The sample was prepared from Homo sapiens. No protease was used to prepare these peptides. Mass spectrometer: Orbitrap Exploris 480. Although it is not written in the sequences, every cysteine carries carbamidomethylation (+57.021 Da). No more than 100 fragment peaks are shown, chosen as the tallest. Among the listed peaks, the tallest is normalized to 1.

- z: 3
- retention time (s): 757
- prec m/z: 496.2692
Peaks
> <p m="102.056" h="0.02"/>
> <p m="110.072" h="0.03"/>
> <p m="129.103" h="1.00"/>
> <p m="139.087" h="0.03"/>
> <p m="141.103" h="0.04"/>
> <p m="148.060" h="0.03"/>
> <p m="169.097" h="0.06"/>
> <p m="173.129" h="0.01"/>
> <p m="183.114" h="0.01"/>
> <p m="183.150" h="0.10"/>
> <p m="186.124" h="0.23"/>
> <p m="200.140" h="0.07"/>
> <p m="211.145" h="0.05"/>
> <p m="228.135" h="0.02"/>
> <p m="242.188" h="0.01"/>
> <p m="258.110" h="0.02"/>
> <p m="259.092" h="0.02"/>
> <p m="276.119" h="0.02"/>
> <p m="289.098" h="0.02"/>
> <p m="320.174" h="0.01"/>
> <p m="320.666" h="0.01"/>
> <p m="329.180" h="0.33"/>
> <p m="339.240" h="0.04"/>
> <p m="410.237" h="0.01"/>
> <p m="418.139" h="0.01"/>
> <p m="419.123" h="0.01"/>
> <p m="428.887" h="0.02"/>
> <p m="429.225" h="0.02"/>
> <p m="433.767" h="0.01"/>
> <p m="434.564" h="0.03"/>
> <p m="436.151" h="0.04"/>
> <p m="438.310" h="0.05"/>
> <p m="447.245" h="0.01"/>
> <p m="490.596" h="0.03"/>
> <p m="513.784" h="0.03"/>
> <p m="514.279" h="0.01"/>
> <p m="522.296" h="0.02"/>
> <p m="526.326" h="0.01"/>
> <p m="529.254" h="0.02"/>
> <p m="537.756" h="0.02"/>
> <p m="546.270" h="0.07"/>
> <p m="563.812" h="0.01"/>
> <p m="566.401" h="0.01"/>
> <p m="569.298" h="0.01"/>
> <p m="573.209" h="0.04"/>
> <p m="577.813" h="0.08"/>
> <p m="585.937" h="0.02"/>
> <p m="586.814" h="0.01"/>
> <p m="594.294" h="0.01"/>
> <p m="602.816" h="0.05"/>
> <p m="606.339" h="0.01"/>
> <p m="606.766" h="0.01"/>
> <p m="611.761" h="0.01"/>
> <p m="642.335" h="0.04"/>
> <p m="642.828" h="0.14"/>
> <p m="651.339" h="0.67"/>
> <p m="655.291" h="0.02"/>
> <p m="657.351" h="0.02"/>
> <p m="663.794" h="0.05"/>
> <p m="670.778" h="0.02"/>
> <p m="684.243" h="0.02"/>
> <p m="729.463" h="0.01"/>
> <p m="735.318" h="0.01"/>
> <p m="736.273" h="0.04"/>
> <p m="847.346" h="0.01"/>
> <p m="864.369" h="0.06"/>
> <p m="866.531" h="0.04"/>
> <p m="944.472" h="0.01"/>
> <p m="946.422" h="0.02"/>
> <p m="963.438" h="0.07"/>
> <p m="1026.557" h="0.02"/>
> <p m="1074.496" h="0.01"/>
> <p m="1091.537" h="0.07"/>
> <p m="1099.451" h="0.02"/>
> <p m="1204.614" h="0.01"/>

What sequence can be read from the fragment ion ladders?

The 3+ precursor ion, m/z 496.2692, has neutral mass 1485.786 Da.

Series: y; read from: C-terminus; start: water plus a proton (19.018):
y1 148.060: +129.042 = E
y2 276.119: +128.059 = Q
y3 436.151: +160.032 = C(+57.02)
y4 573.209: +137.058 = H
y5 736.273: +163.064 = Y
y6 864.369: +128.096 = K
y7 963.438: +99.069 = V
y8 1091.537: +128.099 = K
y9 1204.614: +113.077 = L/I
From: last y ion; to: whole peptide (MH+); difference: 282.18 = an unread stretch

Putting the steps together: <gap 282.18>LKVKYHCQE. This is not a full sequence. L stands for leucine or isoleucine, which have the same mass.

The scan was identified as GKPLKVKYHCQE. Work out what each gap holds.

282.18 = GKP (calculated 282.169)
Whole peptide: calculated 1485.776 Da, measured 1485.786.

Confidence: 99%
Matched peaks:
* 651.339 = y10++
* 186.124 = b2
* 642.828 = y10-NH3++
* 183.150 = int. PL-CO
* 963.438 = y7
* 1091.537 = y8
* 546.270 = y8++
* 169.097 = b2-NH3
* 864.369 = y6
* 211.145 = int. PL
* 438.310 = int. PLKV
* 602.816 = y9++
* 339.240 = int. KPL
* 736.273 = y5
* 436.151 = y3
* 573.209 = y4
* 642.335 = y10-H2O++
* 434.564 = y10+++
* 148.060 = y1
* 110.072 = Imm-H
* 490.596 = parent-NH3+++
* 429.225 = int. KYH
* 276.119 = y2
* 537.756 = y8-NH3++
* 259.092 = y2-NH3
* 289.098 = int. CQ
* 258.110 = y2-H2O
* 102.056 = Imm-E
* 419.123 = y3-NH3
* 242.188 = int. LK
* 1204.614 = y9
* 566.401 = int. PLKVK
* 594.294 = y9-NH3++
* 847.346 = y6-NH3
* 729.463 = int. PLKVKY
* 606.339 = b10++
* 418.139 = y3-H2O
* 1074.496 = y8-NH3
* 526.326 = b9++